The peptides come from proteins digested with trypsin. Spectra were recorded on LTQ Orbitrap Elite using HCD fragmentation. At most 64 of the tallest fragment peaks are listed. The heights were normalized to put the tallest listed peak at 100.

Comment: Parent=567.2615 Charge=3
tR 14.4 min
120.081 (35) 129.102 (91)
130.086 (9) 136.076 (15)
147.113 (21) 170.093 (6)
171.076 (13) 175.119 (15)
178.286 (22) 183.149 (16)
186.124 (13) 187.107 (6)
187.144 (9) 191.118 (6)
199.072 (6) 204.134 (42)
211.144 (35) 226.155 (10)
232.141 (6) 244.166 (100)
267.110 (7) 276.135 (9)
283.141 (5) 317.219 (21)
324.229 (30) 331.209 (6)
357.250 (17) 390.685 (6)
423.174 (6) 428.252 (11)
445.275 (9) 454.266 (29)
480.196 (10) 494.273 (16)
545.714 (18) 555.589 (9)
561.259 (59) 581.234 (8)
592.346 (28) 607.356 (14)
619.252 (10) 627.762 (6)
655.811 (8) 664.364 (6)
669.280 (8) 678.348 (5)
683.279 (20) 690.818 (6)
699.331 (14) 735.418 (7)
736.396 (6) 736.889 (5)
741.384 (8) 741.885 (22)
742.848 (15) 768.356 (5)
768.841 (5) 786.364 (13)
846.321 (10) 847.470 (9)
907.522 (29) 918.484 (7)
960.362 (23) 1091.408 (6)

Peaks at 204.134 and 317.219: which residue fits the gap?
The observed gap, 113.085, agrees with the residue mass of leucine or isoleucine (L/I), 113.084.

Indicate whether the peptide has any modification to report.
No, nothing to report.

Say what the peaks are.
y1	147.113
y2	204.134
y3	317.219
y4	445.275
y5	592.346
y11(2+)	655.811
y12(2+)	699.331
y13(2+)	742.848
y14(2+)	786.364
y1-H2O	129.102
y1-NH3	130.086
y2-H2O	186.124
y2-NH3	187.107
y4-NH3	428.252
y12-NH3(2+)	690.818
b2-NH3	199.072
b8-NH3	846.321
b8-H2O(2+)	423.174
b9-NH3	960.362
b9-H2O(2+)	480.196
b10-NH3	1091.408
b10-H2O(2+)	545.714
b11-H2O(2+)	619.252
b12-H2O(2+)	683.279
parent-H2O(3+)	561.259
imm(F)	120.081

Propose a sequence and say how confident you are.
QSSSSRDDNMFQIGK (near certain)

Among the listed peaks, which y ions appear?
y1, y2, y3, y4, y5, y11, y12, y13 and y14.

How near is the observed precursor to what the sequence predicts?
The m/z calculates to 567.2617, so the error is -0.3 ppm.

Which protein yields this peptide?
Activated RNA polymerase II transcriptional coactivator p15 (Sub1, P11031), residues 54 to 68.